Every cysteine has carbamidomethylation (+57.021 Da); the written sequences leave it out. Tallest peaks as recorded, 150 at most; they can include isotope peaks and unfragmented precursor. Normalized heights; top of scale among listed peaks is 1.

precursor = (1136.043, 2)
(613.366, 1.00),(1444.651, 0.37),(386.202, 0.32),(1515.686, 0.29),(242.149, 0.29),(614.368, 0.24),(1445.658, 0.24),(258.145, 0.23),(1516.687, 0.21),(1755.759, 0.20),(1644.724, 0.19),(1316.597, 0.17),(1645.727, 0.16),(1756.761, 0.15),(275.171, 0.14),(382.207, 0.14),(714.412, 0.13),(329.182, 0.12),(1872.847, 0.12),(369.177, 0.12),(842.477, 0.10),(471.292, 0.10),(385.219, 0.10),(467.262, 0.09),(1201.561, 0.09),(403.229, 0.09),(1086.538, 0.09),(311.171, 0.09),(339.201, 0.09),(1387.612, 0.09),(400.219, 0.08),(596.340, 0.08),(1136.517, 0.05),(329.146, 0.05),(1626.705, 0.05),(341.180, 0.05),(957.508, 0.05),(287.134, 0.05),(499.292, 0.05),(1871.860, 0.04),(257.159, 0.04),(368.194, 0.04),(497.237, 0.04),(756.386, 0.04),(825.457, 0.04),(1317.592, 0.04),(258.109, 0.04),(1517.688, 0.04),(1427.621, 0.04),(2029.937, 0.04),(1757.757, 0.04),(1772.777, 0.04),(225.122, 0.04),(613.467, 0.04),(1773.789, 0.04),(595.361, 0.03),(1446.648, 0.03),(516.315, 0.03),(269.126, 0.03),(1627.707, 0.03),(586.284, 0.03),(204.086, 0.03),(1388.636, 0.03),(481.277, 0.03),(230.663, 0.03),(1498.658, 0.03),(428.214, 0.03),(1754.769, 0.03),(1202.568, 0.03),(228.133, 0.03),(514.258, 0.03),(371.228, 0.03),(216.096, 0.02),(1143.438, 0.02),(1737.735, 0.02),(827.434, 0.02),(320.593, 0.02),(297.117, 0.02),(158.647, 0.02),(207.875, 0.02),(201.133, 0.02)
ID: IQSAVQEAGADDEDQTPLQQK
Conf.: almost certain, 99%
Alternatives: none found
Modified residues: none
Intensity explained: 89%
Bond coverage: 18 of 20
Source protein: P-type Ca(2+) transporter (TGGT1_230420, A0A125YSA2)
Position in protein: 277-297
Observed mass: 2270.071 Da
Residues whose order the peaks leave open: I1-Q2, Q20-K21
Assigned peaks:
  613.366 y5
  1444.651 y13
  386.202 y3-NH3
  1515.686 y14
  242.149 b2
  614.368 y5 iso1
  1445.658 y13 iso1
  258.145 y2-NH3
  1516.687 y14 iso1
  1755.759 b17
  1644.724 y15
  1316.597 y11
  1645.727 y15 iso1
  1756.761 b17 iso1
  275.171 y2
  382.207 b4-H2O
  714.412 y6
  329.182 b3
  842.477 y7
  471.292 a5
  385.219 y3-H2O
  467.262 internal-PLQQ
  1201.561 y10
  403.229 y3
  1086.538 y9
  311.171 b3-H2O
  339.201 internal-PLQ
  1387.612 y12
  400.219 b4
  596.340 y5-NH3
  329.146 internal-QEA
  1626.705 y15-H2O
  957.508 y8
  287.134 internal-QSA
  499.292 b5
  1871.860 y17
  257.159 y2-H2O
  756.386 b7
  825.457 y7-NH3
  1317.592 y11 iso1
  258.109 internal-QE
  1517.688 y14 iso2
  1427.621 y13-NH3
  2029.937 y19
  1757.757 b17 iso2
  1772.777 y16
  225.122 b2-NH3
  1773.789 y16 iso1
  516.315 y4
  269.126 internal-QSA-H2O
  1627.707 y15-H2O iso1
  481.277 b5-H2O
  1498.658 y14-NH3
  428.214 internal-AVQE
  1754.769 y16-H2O
  1202.568 y10 iso1
  228.133 internal-VQ
  216.096 internal-QS
  1737.735 b17-H2O
  827.434 b8

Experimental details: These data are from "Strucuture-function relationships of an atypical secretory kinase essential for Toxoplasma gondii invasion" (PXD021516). Taxon: Toxoplasma gondii GT1. RON4 immunoprecipitate run into SDS-PAGE gel, in-gel trypsin digestion, nanoLC (Easy nLC 1000, C18) on Q Exactive Plus Orbitrap. The proteins had been digested by trypsin. Tandem mass spectra were obtained on Q Exactive Plus.